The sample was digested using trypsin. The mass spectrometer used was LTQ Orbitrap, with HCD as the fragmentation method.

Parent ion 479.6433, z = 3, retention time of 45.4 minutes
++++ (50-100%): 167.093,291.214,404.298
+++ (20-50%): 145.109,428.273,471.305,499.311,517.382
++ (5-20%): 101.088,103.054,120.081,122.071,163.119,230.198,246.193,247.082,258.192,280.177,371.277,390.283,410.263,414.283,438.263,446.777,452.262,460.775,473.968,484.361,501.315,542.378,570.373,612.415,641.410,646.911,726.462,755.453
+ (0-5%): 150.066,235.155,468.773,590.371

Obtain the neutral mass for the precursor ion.
A neutral mass of 1435.908 Da follows from (m/z − 1.00728) × 3.

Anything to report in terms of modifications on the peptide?
Yes. What should be reported: an iTRAQ 4-plex tag on the N-terminus, carbamidomethylation on H6 and an iTRAQ 4-plex tag on K9.

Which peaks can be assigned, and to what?
145.109: intact tag, 230.198: a1, 258.192: b1, 291.214: y1, 371.277: b2, 404.298: y2, 452.262: b6-17^2, 460.775: b6^2, 468.773: y6-17^2, 473.968: precursor-17^3, 484.361: b3, 517.382: y3, 590.371: y8^2, 612.415: b4, 726.462: b5

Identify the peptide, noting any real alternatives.
(+144.10)-LILQNH(+57.02)ILK(+144.10), probability 90%

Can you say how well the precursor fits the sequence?
m/z calculated: 479.6446. Resulting error: -2.6 ppm.

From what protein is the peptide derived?
Periostin (POSTN, Q15063), residues 427 to 435.

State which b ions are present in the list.
b1, b2, b3, b4, b5 and b6.

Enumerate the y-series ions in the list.
y1, y2, y3 and y8.